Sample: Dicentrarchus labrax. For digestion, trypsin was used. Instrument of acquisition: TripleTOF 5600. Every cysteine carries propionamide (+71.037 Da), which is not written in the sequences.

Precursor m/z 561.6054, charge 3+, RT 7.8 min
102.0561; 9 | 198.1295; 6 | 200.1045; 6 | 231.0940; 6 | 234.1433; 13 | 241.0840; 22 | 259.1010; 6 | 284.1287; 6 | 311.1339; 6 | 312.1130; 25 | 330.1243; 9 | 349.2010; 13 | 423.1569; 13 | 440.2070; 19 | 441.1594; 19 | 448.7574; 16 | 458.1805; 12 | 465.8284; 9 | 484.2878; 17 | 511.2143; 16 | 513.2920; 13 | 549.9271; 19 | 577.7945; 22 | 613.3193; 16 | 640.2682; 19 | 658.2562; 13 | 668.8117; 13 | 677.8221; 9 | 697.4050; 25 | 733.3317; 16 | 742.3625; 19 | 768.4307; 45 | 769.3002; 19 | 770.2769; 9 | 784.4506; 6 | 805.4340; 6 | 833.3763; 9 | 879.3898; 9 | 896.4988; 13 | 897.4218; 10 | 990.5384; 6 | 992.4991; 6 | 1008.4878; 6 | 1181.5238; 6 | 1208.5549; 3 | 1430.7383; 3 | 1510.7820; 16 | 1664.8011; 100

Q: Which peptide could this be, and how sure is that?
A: QAEEAEEQANVHLSK
ID confidence: very high, 99%

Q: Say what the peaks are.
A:
102.06: imm(E)
200.10: b2
234.14: y2
311.13: b3-18
312.11: b3-17
349.20: y6^2+
441.16: b4-17
448.76: y8^2+
458.18: b4
484.29: y4
511.21: b5-18
577.79: y10^2+
613.32: y11^2+
640.27: b6-18
658.26: b6
677.82: y12^2+
697.41: y6
742.36: y13^2+
768.43: y7
769.30: b7-18
770.28: b7-17
896.50: y8
1181.52: b11-18